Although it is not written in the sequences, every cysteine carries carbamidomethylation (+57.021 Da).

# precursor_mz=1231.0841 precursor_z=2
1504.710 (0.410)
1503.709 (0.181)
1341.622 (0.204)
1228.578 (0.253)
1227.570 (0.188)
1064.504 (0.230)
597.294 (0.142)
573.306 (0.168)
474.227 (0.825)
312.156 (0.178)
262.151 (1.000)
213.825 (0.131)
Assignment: FVDPVDGEVYLYSQFEVPDSR
Est. probability: 0.90
Modifications: none
Monoisotopic mass: 2460.1485 Da
Backbone bonds with an ion: 6 of 20
Measured neutral mass: 2460.154 Da
Order taken from the database: F1-V9, Y10-L11, S13-E16, P18-D19, S20-R21
Explained peaks: 262.151: y2, 312.156: VDP internal, 474.227: y4, 573.306: y5, 1064.504: y9, 1227.570: y10, 1228.578: y10 13C, 1503.709: y12

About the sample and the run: Source organism: Microbacterium sp. Sample conditions: strain: Viu2A. Digestion enzyme: trypsin. Recorded on Q Exactive HF.